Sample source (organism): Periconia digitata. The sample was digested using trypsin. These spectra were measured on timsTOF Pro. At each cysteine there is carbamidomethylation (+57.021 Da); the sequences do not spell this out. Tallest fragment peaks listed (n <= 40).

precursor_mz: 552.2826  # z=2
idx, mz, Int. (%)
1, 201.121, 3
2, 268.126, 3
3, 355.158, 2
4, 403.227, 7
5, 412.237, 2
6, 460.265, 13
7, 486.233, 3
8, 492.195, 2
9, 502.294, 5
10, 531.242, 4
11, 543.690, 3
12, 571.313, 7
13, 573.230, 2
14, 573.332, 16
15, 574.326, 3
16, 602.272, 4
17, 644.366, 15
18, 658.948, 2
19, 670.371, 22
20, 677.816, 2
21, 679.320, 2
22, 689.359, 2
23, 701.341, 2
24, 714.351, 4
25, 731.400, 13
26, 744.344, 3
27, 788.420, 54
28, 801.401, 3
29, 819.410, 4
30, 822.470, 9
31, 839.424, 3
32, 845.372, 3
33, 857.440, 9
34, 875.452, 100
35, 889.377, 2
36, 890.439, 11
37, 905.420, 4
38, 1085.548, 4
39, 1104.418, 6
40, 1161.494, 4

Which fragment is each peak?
[(403.227, "y3 +VER"), (502.294, "y4 +V"), (573.332, "y5 +A"), (644.366, "y6 +A"), (731.400, "y7 +S"), (788.420, "y8 +G"), (875.452, "y9 +S"), (531.242, "b6"), (602.272, "b7 +A"), (701.341, "b8 +V"), (857.440, "y9-18"), (355.158, "b4-18"), (201.121, "a2")]

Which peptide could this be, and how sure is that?
DLSGSAAVVER (confident, 99%)

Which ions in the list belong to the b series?
b6, b7 and b8.

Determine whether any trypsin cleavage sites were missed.
Zero.